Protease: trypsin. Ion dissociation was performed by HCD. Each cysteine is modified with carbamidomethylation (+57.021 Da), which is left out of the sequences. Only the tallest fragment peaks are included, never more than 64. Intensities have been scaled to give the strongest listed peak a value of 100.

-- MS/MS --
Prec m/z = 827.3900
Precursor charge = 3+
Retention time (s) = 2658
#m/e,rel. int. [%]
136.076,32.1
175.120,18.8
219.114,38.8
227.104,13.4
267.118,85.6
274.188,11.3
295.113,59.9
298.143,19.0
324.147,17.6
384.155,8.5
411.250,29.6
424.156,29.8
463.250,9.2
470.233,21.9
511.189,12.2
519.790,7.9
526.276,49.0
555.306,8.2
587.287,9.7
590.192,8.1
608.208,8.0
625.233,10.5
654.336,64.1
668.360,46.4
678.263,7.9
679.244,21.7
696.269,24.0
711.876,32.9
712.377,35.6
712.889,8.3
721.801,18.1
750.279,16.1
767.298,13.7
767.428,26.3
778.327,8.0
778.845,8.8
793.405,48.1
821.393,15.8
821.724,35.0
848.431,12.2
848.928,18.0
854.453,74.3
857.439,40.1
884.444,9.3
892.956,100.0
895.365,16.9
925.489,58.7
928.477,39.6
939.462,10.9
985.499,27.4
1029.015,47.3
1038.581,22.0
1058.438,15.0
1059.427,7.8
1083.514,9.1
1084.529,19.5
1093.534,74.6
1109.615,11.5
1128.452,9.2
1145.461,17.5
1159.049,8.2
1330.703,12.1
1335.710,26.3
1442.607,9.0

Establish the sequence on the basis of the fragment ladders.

The precursor's neutral mass is 2479.148 Da, given m/z 827.3900 and charge 3+.

Beginning at water plus a proton (19.018), read the y ions from the C-terminus:
y1 175.120: +156.102 = R
y2 274.188: +99.068 = V
y3 411.250: +137.062 = H
y4 526.276: +115.026 = perhaps D
y5 654.336: +128.060 = Q
y6 767.428: +113.092 = L/I
y7 854.453: +87.025 = S
y8 925.489: +71.036 = A
y9 1038.581: +113.092 = L/I
y10 1109.615: +71.034 = A
y12 1335.710: +226.095 = perhaps E + P (order unknown)
What is left from the last y ion to MH+: 1144.45 = a gap, not read here

b series from the N-terminal end, starting value H+ (1.007):
b2 295.113: +294.106 = perhaps F + M(+15.99), or M + Y (order unknown)
b3 424.156: +129.043 = E
b4 511.189: +87.033 = S
b5 625.233: +114.044 = N
b6 696.269: +71.036 = A
b7 767.298: +71.029 = A
b8 895.365: +128.067 = Q
b9 1058.438: +163.073 = Y
b10 1145.461: +87.023 = S
b(n) 1442.607: +297.146 = a gap, not read here

That gives <294.106>ESNAAQYS<226.095>ALASLQ<115.026>HVR; these steps do not settle the rest. Each L may be isoleucine.

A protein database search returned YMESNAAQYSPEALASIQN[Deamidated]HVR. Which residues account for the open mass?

YM weighs 294.104, for the gap of 294.106.
PE weighs 226.095, for the gap of 226.095.
N[Deamidated] weighs 115.027, for the gap of 115.026.
Total: 2479.144 Da calculated, 2479.148 Da from the precursor.

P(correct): 0.98
Assignments: immonium Y (136.076) | y1 (175.120) | internal PE (227.104) | a2 (267.118) | y2 (274.188) | b2 (295.113) | internal PEA (298.143) | y3 (411.250) | b3 (424.156) | y8^2+ (463.250) | b4 (511.189) | y9^2+ (519.790) | y4 (526.276) | y10^2+ (555.306) | b5-NH3 (608.208) | b5 (625.233) | y5 (654.336) | y12^2+ (668.360) | b6-H2O (678.263) | b6-NH3 (679.244) | b6 (696.269) | y13^2+ (711.876) | y13^2+ M+1 (712.377) | b7-NH3 (750.279) | b7 (767.298) | y6 (767.428) | y14^2+ (793.405) | p-H2O^3+ (821.393) | p-NH3^3+ (821.724) | y15-H2O^2+ (848.431) | y15-NH3^2+ (848.928) | y7 (854.453) | y15^2+ (857.439) | y16-NH3^2+ (884.444) | y16^2+ (892.956) | b8 (895.365) | y8 (925.489) | y17^2+ (928.477) | y18^2+ (985.499) | y19^2+ (1029.015) | y9 (1038.581) | b9 (1058.438) | y20-H2O^2+ (1084.529) | y20^2+ (1093.534) | y10 (1109.615) | b10-NH3 (1128.452) | b10 (1145.461) | y21^2+ (1159.049) | y12 (1335.710) | b13 (1442.607)